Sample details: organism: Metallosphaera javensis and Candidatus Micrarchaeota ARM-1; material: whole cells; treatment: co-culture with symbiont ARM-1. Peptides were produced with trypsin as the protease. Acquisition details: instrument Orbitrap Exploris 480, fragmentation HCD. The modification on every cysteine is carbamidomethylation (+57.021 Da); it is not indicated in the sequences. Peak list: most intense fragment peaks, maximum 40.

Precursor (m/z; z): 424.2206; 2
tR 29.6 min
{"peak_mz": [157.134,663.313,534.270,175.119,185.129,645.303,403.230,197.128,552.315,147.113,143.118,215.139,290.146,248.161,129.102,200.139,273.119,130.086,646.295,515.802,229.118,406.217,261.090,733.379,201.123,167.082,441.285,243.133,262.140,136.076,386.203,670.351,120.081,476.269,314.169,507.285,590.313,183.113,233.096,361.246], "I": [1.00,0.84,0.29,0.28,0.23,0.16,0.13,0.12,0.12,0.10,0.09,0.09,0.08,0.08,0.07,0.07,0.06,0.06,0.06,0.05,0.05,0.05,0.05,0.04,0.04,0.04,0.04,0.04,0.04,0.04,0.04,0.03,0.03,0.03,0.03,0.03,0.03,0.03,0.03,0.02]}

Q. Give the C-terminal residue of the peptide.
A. R (arginine).

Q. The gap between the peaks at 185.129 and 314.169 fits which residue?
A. Measured gap 129.040 versus residue mass 129.043: a match to glutamate (E).

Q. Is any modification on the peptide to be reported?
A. No, there is none to report.

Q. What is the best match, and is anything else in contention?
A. AIEMIDR
Est. probability: 99%

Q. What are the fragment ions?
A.
m/z 157.134: a2
m/z 175.119: y1
m/z 185.129: b2
m/z 201.123: internal ID-CO
m/z 215.139: internal IE-CO
m/z 229.118: internal ID
m/z 233.096: internal EM-CO
m/z 243.133: internal IE
m/z 261.090: internal EM
m/z 273.119: y2-NH3
m/z 290.146: y2
m/z 314.169: b3
m/z 386.203: y3-NH3
m/z 403.230: y3
m/z 534.270: y4
m/z 645.303: y5-H2O
m/z 663.313: y5

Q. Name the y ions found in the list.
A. y1, y2, y3, y4 and y5.

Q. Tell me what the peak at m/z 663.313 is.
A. The ion y5 gives the peak at m/z 663.313; it corresponds to the last 5 residues (EMIDR), charge 1+.